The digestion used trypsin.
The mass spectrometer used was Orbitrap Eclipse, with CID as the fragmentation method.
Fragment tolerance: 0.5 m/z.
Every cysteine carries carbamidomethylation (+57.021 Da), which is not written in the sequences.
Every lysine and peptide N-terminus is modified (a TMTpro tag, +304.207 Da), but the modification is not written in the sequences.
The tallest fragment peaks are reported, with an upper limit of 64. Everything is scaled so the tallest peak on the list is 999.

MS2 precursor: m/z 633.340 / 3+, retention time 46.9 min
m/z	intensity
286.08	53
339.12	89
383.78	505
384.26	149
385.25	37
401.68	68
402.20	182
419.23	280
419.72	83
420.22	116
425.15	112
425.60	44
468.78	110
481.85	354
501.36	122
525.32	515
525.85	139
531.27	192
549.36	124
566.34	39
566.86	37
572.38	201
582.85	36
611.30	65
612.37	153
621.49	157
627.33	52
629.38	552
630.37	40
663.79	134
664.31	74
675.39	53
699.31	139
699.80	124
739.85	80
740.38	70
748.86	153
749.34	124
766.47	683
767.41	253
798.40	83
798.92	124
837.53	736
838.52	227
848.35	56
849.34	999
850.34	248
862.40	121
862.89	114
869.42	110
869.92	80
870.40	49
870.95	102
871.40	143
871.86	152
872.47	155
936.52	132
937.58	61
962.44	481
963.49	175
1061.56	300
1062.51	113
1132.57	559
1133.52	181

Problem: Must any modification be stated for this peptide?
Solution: No modification to report.

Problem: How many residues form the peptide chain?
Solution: The peptide is 15 residues long.

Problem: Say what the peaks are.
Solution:
286.08,y2-17
383.78,y7^2
402.20,y3
419.23,y8^2
468.78,y9^2
481.85,b6^2
501.36,y4
525.32,y10^2
531.27,b2-18 or b7^2
549.36,b2
566.86,b8^2
572.38,y5
582.85,y11^2
612.37,y6-17
629.38,y6
630.37,y6+i
663.79,b10^2
675.39,y13^2
699.31,b11^2
739.85,y14^2 or b12-18^2
748.86,b12^2
766.47,y7
767.41,y7+i
798.40,b13^2
837.53,y8
838.52,y8+i
849.34,b5
850.34,b5+i
862.40,b14^2
936.52,y9
937.58,y9+i
962.44,b6
963.49,b6+i
1061.56,b7
1062.51,b7+i
1132.57,b8
1133.52,b8+i

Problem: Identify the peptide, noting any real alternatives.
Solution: {"DEQGDLVAHGAVVQR": "high"}

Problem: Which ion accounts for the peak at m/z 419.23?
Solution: Peak at m/z 419.23, assigned y8^2: the last 8 residues (AHGAVVQR), charge 2+.

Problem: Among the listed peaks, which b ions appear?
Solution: b2, b5, b6, b7, b8, b10, b11, b12, b13 and b14.